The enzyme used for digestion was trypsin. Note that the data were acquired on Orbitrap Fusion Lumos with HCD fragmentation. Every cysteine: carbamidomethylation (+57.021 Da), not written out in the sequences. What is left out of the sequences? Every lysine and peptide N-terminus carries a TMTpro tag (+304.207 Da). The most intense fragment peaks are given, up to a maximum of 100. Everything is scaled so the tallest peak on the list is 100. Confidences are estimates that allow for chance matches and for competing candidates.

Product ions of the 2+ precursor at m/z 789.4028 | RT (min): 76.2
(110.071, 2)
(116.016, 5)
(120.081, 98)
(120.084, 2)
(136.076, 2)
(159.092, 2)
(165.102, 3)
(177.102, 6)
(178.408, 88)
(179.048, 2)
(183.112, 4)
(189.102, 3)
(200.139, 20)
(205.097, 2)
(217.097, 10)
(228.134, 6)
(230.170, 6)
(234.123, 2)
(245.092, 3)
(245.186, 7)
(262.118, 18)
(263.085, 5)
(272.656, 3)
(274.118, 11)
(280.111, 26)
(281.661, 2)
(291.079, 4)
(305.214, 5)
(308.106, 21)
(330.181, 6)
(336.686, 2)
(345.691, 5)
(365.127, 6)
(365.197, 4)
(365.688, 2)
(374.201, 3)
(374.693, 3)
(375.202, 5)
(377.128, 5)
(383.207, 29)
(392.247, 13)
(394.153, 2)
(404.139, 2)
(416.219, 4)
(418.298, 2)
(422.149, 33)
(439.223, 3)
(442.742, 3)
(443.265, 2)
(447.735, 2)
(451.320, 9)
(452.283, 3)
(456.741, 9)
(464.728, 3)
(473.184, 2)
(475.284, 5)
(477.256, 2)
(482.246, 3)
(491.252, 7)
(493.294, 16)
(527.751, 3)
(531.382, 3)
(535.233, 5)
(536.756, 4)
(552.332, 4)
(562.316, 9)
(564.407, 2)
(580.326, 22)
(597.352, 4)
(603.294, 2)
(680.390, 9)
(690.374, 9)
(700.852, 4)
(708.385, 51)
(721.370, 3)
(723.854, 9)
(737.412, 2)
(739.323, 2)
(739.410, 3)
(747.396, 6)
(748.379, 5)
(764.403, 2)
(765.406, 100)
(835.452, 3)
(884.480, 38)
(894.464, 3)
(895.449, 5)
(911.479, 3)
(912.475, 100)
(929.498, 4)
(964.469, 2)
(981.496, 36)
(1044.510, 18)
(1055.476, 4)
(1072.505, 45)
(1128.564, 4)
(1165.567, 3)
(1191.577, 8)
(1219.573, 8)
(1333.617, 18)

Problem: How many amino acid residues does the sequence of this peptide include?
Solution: It has 11 residues.

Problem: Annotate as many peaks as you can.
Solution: 245.186 (y2) | 392.247 (b1) | 493.294 (b2) | 580.326 (b3) | 708.385 (b4) | 765.406 (b5) | 912.475 (b6) | 1072.505 (b7) | 1219.573 (b8) | 1333.617 (b9) | 475.284 (b2-H2O) | 562.316 (b3-H2O) | 690.374 (b4-H2O) | 747.396 (b5-H2O) | 748.379 (b5-NH3) | 894.464 (b6-H2O) | 895.449 (b6-NH3) | 1055.476 (b7-NH3) | 552.332 (a3) | 680.390 (a4) | 737.412 (a5) | 884.480 (a6) | 1044.510 (a7) | 1191.577 (a8) | 177.102 (GF-CO internal) | 200.139 (NI-CO internal) | 205.097 (GF internal) | 228.134 (NI internal) | 234.123 (FN-CO internal) | 262.118 (FN internal) | 280.111 (FC-CO internal) | 308.106 (FC internal) | 365.127 (GFC internal) | 375.202 (FNI internal) | 422.149 (CFN internal) | 535.233 (CFNI internal) | 120.081 (Imm-F) | 305.214 (tag ion)

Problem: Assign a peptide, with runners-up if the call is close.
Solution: STSQGFCFNIL (prob. 0.99)

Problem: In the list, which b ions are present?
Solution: b1, b2, b3, b4, b5, b6, b7, b8 and b9.

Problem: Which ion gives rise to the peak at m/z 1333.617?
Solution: m/z 1333.617 represents b9, namely the first 9 residues (STSQGFCFN), charge 1+.

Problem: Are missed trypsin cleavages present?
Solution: The peptide contains none.

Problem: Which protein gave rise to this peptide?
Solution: Septin-11 (SEPTIN11, Q9NVA2), residues 35 to 45.